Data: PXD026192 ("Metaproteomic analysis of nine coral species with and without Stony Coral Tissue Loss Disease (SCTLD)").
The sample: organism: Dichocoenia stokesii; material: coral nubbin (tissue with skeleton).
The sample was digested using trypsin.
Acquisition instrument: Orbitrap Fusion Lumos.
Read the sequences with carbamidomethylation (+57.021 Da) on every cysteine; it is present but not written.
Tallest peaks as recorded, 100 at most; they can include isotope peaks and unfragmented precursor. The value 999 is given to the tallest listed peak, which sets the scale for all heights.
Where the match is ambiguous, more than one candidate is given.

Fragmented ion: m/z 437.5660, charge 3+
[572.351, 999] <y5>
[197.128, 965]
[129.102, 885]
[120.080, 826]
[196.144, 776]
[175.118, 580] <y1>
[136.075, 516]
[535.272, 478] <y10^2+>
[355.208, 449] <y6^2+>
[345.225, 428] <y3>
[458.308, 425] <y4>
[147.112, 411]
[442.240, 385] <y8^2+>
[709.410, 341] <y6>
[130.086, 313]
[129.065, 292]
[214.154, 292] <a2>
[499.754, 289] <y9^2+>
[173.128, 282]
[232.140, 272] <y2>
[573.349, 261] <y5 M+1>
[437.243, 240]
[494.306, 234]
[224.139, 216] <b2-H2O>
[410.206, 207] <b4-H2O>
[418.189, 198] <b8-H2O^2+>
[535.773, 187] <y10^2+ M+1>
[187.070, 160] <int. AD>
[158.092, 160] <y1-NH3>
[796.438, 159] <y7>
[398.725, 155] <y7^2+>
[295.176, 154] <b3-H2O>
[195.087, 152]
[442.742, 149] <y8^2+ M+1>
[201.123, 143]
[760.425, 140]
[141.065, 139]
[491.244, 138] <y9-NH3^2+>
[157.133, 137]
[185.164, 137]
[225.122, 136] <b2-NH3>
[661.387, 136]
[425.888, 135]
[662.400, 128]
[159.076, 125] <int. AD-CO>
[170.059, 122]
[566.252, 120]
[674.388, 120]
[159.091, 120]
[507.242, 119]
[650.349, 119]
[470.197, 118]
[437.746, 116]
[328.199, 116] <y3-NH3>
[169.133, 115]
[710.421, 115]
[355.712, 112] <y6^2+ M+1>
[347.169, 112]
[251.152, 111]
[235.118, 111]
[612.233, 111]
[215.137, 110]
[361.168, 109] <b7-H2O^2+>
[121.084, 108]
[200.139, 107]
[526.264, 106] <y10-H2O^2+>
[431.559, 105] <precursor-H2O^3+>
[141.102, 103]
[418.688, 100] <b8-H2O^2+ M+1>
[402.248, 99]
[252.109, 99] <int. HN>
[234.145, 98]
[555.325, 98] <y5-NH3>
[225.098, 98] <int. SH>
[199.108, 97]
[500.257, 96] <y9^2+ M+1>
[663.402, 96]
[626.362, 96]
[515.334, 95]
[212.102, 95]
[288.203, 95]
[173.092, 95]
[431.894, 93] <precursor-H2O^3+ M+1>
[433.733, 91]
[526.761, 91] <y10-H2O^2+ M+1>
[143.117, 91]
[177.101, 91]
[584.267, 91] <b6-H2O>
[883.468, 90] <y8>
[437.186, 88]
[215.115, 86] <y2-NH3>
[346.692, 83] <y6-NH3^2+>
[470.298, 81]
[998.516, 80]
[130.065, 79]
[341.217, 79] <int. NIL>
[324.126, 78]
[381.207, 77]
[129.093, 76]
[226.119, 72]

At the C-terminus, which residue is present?
R = arginine.

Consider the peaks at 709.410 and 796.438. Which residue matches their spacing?
Measured gap 87.028 versus residue mass 87.032: a match to serine (S).

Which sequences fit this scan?
QIADSSHNILGR [confident, 99%]

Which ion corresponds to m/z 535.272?
m/z 535.272 is due to y10^2+, that is, the last 10 residues (ADSSHNILGR), charge 2+.